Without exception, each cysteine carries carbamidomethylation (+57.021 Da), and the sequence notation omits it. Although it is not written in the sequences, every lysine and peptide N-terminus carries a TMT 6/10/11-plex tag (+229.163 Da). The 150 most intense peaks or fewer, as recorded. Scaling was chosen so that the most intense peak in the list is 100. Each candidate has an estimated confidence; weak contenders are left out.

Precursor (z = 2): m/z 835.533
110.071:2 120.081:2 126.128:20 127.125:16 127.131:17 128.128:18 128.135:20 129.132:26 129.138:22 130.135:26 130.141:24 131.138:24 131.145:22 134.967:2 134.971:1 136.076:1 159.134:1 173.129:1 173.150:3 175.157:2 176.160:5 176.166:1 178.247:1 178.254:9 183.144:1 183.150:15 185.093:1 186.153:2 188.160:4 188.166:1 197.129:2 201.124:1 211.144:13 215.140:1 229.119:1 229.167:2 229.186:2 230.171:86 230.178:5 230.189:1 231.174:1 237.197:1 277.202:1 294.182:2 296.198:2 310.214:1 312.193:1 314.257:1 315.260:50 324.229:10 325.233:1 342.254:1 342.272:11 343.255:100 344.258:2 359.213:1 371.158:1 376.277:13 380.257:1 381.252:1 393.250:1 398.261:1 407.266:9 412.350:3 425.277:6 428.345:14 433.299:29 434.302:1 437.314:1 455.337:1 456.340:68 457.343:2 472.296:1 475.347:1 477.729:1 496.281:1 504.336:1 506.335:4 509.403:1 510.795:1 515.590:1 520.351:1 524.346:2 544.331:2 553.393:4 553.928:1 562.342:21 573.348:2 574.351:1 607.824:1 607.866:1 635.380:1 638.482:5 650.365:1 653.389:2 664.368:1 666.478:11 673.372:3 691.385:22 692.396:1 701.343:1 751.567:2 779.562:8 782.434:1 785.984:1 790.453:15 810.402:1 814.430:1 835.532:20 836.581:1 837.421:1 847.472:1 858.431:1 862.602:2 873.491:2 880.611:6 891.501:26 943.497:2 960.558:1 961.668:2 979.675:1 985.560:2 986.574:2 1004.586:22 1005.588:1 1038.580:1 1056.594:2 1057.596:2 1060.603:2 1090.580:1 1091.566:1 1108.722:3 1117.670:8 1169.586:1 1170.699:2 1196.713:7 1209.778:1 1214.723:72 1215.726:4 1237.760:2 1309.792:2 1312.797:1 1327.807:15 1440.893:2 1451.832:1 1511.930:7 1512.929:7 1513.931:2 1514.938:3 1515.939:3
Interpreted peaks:
y1 +K: 376.277
y2 +G: 433.299
y3 +E: 562.342
y4 +E: 691.385
y5 +V: 790.453
y6 +T: 891.501
y7 +L: 1004.586
y8 +I: 1117.670
y9 +P: 1214.723
y9²⁺: 607.866
y10 +I: 1327.807
b1 +I: 343.255
b2 +I: 456.340
b3 +P: 553.393
b4 +I: 666.478
b5 +L: 779.562
b6 +T: 880.611
b7 +V: 979.675
b8 +E: 1108.722
b9 +E: 1237.760
y3-H2O: 544.331
y4-H2O: 673.372
y6-H2O: 873.491
y7-H2O: 986.574
y9-H2O: 1196.713
y10-H2O: 1309.792
b6-H2O: 862.602
b7-H2O: 961.668
a1: 315.260
a2: 428.345
a4: 638.482
a5: 751.567
parent²⁺: 835.532
internal TV-CO: 173.129
internal IP-CO: 183.150
internal LT-H2O: 197.129
internal TV: 201.124
internal IP: 211.144
internal LT: 215.140
internal VE: 229.119
internal IPI: 324.229
internal PILT: 425.277
internal IPIL: 437.314
internal PILTV: 524.346
internal PILTVE: 653.389
cleaved tag: 230.171
reporter ion: 126.128
reporter ion: 127.125
reporter ion: 127.131
reporter ion: 128.128
reporter ion: 128.135
reporter ion: 129.132
reporter ion: 129.138
reporter ion: 130.135
reporter ion: 130.141
reporter ion: 131.138
reporter ion: 131.145
cleaved tag isotope: 231.174
internal IPI isotope: 325.233
b1 isotope: 344.258
y2 isotope: 434.302
b2 isotope: 457.343
y7 isotope: 1005.588
y9 isotope: 1215.726
Leading candidate: IIPILTVEEGK - 99%
Theoretical neutral mass: 1669.0432 Da
Explained intensity: 86%
Cleavages seen: 10 of 10
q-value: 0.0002
Residues the ladder does not order: none

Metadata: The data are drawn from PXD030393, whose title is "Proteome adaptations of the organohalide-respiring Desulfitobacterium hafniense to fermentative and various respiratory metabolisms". Species: Desulfitobacterium hafniense DCB-2. Sample conditions: strain: DCB-2; material: cells; extract: OFF-Gel peptide fraction; fraction: 02. Digestion of the proteins employed trypsin. Fragmentation was carried out by HCD, with Orbitrap Fusion Lumos as the instrument.